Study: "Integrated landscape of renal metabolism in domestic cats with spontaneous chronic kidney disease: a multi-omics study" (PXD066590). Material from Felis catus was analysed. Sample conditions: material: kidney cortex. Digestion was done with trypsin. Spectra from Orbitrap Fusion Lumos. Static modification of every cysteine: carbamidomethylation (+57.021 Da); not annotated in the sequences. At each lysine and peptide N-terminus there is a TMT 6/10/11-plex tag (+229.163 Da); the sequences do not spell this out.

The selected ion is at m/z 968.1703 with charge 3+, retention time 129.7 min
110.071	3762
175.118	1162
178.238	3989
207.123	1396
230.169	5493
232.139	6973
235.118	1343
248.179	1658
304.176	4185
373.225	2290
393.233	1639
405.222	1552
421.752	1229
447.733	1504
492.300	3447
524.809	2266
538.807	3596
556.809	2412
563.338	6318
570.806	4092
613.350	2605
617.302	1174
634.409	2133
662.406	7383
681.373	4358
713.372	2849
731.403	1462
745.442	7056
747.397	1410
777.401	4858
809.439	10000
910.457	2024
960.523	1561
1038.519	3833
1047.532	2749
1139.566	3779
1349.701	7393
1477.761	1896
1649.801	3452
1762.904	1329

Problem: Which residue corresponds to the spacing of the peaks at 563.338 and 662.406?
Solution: Observed 99.068, residue mass 99.068, matched to valine (V).

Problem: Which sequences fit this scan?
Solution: YVAVM(ox)PPHIGDQPLTGAYSVTLDGR
Reliability: confident, 99%
Runners-up: -

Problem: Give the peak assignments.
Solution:
| m/z | ion |
|---|---|
| 110.071 | immonium H |
| 175.118 | y1+ |
| 207.123 | int(PH-CO) |
| 230.169 | tag ion |
| 232.139 | y2+ |
| 235.118 | int(PH) |
| 393.233 | b1+ |
| 405.222 | int(PHIG) |
| 492.300 | b2+ |
| 563.338 | b3+ |
| 570.806 | b8++ |
| 617.302 | int(PPHIGD) |
| 634.409 | a4+ |
| 662.406 | b4+ |
| 713.372 | b11++ |
| 745.442 | b5-CH4SO+ |
| 747.397 | y7+ |
| 777.401 | b12++ |
| 809.439 | b5+ |
| 910.457 | y8+ |
| 1038.519 | y10+ |
| 1047.532 | y20++ |
| 1139.566 | y11+ |
| 1349.701 | y13+ |
| 1477.761 | y14+ |
| 1649.801 | y16+ |
| 1762.904 | y17+ |

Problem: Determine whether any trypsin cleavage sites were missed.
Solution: No site was missed.

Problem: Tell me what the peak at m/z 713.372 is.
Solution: The peak at m/z 713.372 comes from b11++, that is, the first 11 residues (YVAVMPPHIGD), charge 2+.

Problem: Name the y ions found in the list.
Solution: y1, y2, y7, y8, y10, y11, y13, y14, y16, y17 and y20.

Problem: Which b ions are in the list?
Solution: b1, b2, b3, b4, b5, b8, b11 and b12.